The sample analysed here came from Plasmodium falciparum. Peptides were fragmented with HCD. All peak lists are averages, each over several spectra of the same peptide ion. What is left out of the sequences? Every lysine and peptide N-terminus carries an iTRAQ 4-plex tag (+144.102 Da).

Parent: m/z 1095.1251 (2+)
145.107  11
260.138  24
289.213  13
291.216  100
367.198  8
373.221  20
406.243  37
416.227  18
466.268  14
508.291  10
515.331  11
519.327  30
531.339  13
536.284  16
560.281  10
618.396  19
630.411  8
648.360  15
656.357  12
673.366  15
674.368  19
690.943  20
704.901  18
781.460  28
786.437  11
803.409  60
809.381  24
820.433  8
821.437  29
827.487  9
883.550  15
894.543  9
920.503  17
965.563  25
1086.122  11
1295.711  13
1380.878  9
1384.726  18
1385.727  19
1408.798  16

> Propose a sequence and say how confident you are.
DIYTGDKTLIYVIDK [0.99]

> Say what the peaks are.
291.216 (y1) | 406.243 (y2) | 519.327 (y3) | 618.396 (y4) | 781.460 (y5) | 894.543 (y6) | 1380.878 (y9) | 690.943 (y9++) | 827.487 (y12++) | 965.563 (y14++) | 260.138 (b1) | 373.221 (b2) | 536.284 (b3) | 809.381 (b6) | 1295.711 (b9) | 648.360 (b9++) | 1408.798 (b10) | 704.901 (b10++) | 786.437 (b11++) | 508.291 (a3) | 1086.122 (precursor-H2O++) | 145.107 (intact tag)

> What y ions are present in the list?
y1, y2, y3, y4, y5, y6, y9, y12 and y14.

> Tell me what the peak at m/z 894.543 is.
Peak at m/z 894.543, assigned y6: the last 6 residues (IYVIDK), charge 1+.